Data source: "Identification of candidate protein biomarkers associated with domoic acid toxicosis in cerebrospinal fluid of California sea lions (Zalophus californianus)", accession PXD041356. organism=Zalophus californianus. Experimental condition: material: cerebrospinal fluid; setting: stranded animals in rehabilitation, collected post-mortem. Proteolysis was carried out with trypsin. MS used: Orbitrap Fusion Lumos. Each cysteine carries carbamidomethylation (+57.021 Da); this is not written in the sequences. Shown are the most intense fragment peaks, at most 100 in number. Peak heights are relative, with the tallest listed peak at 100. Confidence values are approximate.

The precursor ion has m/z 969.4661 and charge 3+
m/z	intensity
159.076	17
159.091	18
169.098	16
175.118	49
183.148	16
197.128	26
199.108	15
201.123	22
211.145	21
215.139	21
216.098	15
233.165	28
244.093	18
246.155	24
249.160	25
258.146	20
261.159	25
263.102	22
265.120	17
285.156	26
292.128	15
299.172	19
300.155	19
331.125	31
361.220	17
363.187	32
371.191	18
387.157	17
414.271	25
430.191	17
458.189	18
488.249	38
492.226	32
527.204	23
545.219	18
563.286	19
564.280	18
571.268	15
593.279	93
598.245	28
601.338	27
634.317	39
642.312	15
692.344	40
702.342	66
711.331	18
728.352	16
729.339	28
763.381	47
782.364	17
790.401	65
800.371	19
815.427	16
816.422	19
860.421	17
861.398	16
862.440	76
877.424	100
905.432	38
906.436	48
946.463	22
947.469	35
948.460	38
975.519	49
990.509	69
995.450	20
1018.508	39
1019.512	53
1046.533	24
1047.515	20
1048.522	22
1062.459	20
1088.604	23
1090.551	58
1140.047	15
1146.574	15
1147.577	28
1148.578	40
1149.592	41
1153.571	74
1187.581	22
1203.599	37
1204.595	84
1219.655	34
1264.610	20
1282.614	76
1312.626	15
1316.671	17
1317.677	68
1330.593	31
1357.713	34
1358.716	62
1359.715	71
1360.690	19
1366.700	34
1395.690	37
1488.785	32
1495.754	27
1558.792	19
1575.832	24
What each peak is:
* 363.187 = y3 +SEK
* 492.226 = y4 +E
* 593.279 = y5 +T
* 692.344 = y6 +V
* 763.381 = y7 +A
* 877.424 = y8 +N
* 990.509 = y9 +L
* 1153.571 = y10 +Y
* 1282.614 = y11 +E
* 1395.690 = y12 +I
* 159.076 = b2 +SA
* 216.098 = b3 +G
* 331.125 = b4 +D
* 430.191 = b5 +V
* 545.219 = b6 +D
* 729.339 = b8 +AL
* 800.371 = b9 +A
* 1062.459 = b11 +FD
* 258.146 = y2-H2O
* 1264.610 = y11-H2O
* 527.204 = b6-H2O
* 598.245 = b7-H2O
* 711.331 = b8-H2O
* 782.364 = b9-H2O
* 1330.593 = b14-H2O
* 244.093 = int(AGD)
* 285.156 = int(NAV)
* 299.172 = int(LNA)
* 300.155 = int(DAL)
* 371.191 = int(DALA)
Proposed peptide: SAGDVDALAFDGQTYIEYLNAVTESEK
How sure: 0.90
Modifications: none
Intensity explained: 32%
Protein's organism: Zalophus californianus
Measured neutral mass: 2905.376 Da
Order taken from the database: S1-A2, A7-L8, F10-D11, G12-Y15, S25-K27
Probable second peptide in the scan: LAMQEFMILPVGAESFR, charge 2, m/z 970.00; its peaks: y1 175.118, y8 862.440, y9 975.519, y10 1088.604, y11 1219.655, y13 1495.754